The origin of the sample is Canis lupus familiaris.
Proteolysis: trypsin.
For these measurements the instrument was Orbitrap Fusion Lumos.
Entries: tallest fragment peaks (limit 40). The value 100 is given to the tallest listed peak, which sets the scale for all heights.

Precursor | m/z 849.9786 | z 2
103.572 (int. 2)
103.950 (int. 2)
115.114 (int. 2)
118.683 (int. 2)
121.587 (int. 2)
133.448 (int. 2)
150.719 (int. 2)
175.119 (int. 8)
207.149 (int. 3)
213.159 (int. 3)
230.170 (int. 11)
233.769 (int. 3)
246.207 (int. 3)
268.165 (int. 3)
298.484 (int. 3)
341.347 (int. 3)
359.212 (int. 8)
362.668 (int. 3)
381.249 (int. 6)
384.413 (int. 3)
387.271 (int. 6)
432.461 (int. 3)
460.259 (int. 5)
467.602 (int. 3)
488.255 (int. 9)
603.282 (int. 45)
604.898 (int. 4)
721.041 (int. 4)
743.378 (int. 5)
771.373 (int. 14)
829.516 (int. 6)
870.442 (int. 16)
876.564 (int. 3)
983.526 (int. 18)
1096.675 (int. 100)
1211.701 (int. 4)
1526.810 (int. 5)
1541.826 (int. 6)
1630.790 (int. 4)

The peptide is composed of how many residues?
13 amino acid residues.

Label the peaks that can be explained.
1096.675 is y10, 603.282 is b3, 983.526 is b7, 870.442 is b6, 771.373 is b5, 230.170 is intact tag, 488.255 is b2, 175.119 is y1, 359.212 is b1, 829.516 is y7, 387.271 is y3, 381.249 is internal-PAVL, 460.259 is a2, 743.378 is a5, 1211.701 is y11, 268.165 is internal-PAV, 213.159 is internal-VL

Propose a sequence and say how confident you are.
1. (tmt)-EEDPAVLISEVLR, 0.99

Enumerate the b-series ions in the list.
b1, b2, b3, b5, b6 and b7.